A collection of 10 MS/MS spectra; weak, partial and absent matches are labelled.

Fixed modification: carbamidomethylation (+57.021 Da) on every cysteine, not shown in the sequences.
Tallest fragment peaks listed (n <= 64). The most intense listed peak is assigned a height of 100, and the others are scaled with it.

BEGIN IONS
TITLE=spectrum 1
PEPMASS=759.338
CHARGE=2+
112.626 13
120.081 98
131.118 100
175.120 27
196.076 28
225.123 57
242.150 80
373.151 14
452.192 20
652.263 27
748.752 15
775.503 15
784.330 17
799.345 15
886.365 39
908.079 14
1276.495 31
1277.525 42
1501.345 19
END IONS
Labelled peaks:
immonium F: 120.08
y1: 175.12
b2-NH3: 225.12
b2: 242.15
y3: 452.19
y5: 652.26
y6: 799.35
y7: 886.37
Top candidate: IQFNESFAEM[+31.9898]NR
Reliability: high, 85%
Also possible: other - very low, 15%
Formula: C64H96N18O23S | Theoretical neutral mass: 1516.6616 Da

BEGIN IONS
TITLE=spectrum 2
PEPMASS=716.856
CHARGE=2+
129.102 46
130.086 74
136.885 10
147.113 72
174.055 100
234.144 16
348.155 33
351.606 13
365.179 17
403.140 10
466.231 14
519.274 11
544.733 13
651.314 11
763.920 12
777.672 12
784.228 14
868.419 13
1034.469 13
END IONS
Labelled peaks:
y1-H2O: 129.10
y1-NH3: 130.09
y1: 147.11
y2-NH3: 348.16
y2: 365.18
y3: 466.23
b7: 868.42
y8: 1034.47
Top candidate: ELRPNEEVTW[+31.9898]K
Reliability: high, 90%
Also possible: none close
Formula: C62H97N17O22 | Theoretical neutral mass: 1431.6994 Da

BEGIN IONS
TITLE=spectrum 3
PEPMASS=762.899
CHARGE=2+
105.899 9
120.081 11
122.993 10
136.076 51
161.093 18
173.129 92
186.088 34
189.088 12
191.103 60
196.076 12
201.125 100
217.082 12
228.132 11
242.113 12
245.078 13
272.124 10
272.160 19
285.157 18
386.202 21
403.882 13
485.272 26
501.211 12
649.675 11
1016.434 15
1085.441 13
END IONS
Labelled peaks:
immonium Y: 136.08
internal TS-CO: 161.09
a2: 173.13
internal AN: 186.09
internal TS: 189.09
y2: 191.10
b2: 201.13
internal LGG: 228.13
b3: 272.16
internal ANV: 285.16
b4: 386.20
b5: 485.27
Top candidate: SLANVILGGYGTTSTA
Reliability: moderate, 80%
Also possible: other - very low, 20%

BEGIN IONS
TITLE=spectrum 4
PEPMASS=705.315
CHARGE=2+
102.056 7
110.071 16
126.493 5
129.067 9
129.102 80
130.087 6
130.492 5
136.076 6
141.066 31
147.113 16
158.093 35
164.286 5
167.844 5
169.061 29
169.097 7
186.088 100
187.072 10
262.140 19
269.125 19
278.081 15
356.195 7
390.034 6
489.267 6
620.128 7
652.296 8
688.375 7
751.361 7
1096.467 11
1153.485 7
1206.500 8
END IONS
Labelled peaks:
immonium E: 102.06
internal AG: 129.07
y1-H2O: 129.10
y1-NH3: 130.09
y1: 147.11
a2: 158.09
b2-NH3: 169.06
b2: 186.09
internal GE: 187.07
y2: 262.14
internal M[+31.9898]N: 278.08
y4: 489.27
y5: 652.30
y6: 751.36
y9: 1096.47
y10: 1153.49
Top candidate: ANAGEESVM[+31.9898]NLDK
Reliability: high, 90%
Also possible: none close
Formula: C55H92N16O25S | Theoretical neutral mass: 1408.6140 Da

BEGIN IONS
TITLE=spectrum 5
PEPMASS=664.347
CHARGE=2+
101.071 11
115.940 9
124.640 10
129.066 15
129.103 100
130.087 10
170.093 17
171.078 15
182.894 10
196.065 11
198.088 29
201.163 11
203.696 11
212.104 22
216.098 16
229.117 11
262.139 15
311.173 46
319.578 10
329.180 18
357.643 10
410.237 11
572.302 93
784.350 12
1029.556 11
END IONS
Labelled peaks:
a1: 101.07
y1-H2O: 129.10
y1-NH3: 130.09
b2-H2O: 198.09
internal PN: 212.10
b2: 216.10
internal VE: 229.12
y2: 262.14
b3-H2O: 311.17
b3: 329.18
b4-H2O: 410.24
y5: 572.30
Top candidate: QSLVEAQPNVDK
Reliability: high, 90%
Also possible: none close
Formula: C56H94N16O21 | Theoretical neutral mass: 1326.6779 Da

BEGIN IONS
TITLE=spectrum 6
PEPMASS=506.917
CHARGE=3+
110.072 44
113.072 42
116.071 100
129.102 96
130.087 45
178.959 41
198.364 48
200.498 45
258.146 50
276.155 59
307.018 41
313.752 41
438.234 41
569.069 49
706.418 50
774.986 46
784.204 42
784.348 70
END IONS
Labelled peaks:
y1-H2O: 129.10
y1-NH3: 130.09
y2-H2O: 258.15
y2: 276.16
Top candidate: KAQNGLENGDAGSEK via the M+1 peak
Reliability: low, 50%
Also possible: other - low, 50%

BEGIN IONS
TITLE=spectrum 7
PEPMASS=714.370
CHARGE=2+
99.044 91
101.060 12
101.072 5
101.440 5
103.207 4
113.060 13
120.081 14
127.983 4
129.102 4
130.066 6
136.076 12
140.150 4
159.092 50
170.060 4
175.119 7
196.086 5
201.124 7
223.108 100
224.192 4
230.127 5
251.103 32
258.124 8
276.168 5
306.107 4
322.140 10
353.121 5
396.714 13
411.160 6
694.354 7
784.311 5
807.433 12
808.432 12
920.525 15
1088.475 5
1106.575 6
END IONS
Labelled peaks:
immonium Y: 136.08
immonium W: 159.09
y1: 175.12
internal LS: 201.12
a2: 223.11
internal AW-CO: 230.13
b2: 251.10
internal AW: 258.12
y2: 276.17
internal SW[+31.9898]: 306.11
b3: 322.14
y5: 694.35
y6: 807.43
y6 isotope: 808.43
y7: 920.53
Top candidate: SYAWLLSW[+31.9898]LTR
Reliability: high, 85%
Also possible: other - very low, 15%
Formula: C68H98N16O18 | Theoretical neutral mass: 1426.7245 Da

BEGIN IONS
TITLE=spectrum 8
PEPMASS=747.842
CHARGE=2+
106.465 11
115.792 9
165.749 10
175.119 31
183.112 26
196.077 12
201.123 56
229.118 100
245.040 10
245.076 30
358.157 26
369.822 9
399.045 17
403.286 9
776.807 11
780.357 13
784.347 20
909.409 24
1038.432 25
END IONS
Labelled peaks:
y1: 175.12
a2: 201.12
b2: 229.12
internal DE: 245.08
b3: 358.16
y6: 780.36
y7: 909.41
y8: 1038.43
Top candidate: IDEVEEM[+31.9898]LTNNR
Reliability: moderate, 80%
Also possible: other - very low, 20%

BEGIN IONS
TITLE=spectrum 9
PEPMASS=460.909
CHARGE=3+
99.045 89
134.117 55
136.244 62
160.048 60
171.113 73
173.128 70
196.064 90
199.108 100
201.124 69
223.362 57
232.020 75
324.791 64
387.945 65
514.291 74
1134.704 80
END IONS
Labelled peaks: nothing assigned
Top candidate: none found

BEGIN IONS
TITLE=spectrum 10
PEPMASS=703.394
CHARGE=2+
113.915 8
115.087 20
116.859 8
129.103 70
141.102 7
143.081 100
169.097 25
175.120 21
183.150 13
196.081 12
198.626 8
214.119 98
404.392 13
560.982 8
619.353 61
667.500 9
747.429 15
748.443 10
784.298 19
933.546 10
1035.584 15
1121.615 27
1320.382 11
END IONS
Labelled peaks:
a2: 115.09
b2: 143.08
y1: 175.12
b3: 214.12
y5: 619.35
y8: 933.55
y10: 1121.62
Top candidate: AAAASTSVKPIFSR
Reliability: high, 90%
Also possible: none close
Formula: C62H104N18O19 | Theoretical neutral mass: 1404.7725 Da

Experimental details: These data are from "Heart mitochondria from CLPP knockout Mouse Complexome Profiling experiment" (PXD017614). Sample source (organism): Mus musculus. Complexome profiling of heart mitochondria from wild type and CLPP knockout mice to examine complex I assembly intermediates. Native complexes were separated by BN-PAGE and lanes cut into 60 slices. For digestion, trypsin was used. Recorded on Q Exactive. Fragment m/z values are singly charged equivalents where a charge could be assigned, and as recorded otherwise.